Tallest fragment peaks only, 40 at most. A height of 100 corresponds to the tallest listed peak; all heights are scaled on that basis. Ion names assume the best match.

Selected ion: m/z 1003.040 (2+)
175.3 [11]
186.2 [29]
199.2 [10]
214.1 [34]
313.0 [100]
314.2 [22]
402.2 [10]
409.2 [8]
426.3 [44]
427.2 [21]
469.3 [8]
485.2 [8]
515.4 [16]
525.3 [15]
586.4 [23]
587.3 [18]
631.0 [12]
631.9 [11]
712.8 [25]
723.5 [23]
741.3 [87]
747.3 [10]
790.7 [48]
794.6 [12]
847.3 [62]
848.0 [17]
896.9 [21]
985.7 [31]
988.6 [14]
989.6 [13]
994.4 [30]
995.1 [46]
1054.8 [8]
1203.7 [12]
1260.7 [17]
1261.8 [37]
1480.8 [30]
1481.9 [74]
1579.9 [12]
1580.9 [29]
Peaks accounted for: y1+ = 175.3, y3+ = 402.2, y4+ = 515.4, y5+ = 586.4, y6+ = 723.5, y7+ = 794.6, y9+ = 988.6, y11+ = 1203.7, y12+ = 1260.7, y12++ = 631.0, y13++ = 712.8, y14+ = 1480.8, y14++ = 741.3, y15+ = 1579.9, y15++ = 790.7, y16++ = 847.3, y17++ = 896.9, b2+ = 214.1, b3+ = 313.0, b4+ = 426.3, b5+ = 525.3, b4-NH3+ = 409.2, a2+ = 186.2, precursor-H2O++ = 994.4
Possible sequences:
#1 NVVIVGYGSQGHAHALNLR: 99%
Modifications: none | Formula: C88H141N29O25 | Share of listed intensity explained: 66% | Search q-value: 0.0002 | Source protein: Ketol-acid reductoisomerase (NADP(+)) (ilvC, A9VZF3) | Taxon: Methylorubrum extorquens | Neutral mass: 2004.065 Da

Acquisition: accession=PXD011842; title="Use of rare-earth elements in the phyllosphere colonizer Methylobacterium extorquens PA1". The sample was obtained from Methylorubrum extorquens PA1. Sample details: strain: PA1; material: bacterial cells. The peptides result from digestion with trypsin. Acquisition: HCD on Orbitrap Fusion. MS2 resolution: low (0.5 m/z tolerance).